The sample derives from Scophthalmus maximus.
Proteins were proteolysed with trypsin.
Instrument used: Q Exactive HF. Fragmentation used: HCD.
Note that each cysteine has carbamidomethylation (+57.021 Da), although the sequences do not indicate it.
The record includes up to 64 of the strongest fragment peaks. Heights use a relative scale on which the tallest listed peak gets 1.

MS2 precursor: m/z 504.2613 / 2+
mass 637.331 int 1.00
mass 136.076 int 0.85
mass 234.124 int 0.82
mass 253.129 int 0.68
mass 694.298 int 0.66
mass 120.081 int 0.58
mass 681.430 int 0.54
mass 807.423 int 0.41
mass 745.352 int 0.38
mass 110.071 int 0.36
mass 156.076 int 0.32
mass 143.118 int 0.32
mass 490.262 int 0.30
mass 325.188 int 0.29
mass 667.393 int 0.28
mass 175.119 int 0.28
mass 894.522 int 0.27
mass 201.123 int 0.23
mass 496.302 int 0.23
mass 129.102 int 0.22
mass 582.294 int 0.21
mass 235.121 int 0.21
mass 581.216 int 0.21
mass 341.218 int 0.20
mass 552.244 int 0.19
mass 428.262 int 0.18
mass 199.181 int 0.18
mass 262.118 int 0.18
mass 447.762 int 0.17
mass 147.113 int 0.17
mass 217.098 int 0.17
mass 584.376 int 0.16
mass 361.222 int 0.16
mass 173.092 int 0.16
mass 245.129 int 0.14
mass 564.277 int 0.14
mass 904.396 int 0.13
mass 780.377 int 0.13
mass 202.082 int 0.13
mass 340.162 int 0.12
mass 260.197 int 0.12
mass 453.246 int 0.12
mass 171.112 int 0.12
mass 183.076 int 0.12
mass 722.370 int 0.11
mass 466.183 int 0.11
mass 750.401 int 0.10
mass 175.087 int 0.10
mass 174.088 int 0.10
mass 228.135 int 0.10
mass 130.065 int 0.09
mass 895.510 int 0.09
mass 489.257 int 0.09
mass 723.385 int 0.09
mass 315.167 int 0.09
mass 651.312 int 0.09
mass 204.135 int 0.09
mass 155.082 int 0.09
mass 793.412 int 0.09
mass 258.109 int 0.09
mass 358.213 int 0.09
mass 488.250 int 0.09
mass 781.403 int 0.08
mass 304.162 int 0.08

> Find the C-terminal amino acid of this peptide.
Arginine, i.e. R.

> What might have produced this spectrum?
EAGIFESVR - very strong, 99%

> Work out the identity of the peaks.
y5 at 637.331; imm F at 120.081; y7 at 807.423; y4 at 490.262; y1 at 175.119; y3 at 361.222; a2 at 173.092; b2-H2O at 183.076; b3 at 258.109

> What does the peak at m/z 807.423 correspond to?
m/z 807.423 is identified as y7, representing the last 7 residues (GIFESVR), charge 1+.

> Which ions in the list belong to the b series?
b3.

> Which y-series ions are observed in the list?
y1, y3, y4, y5 and y7.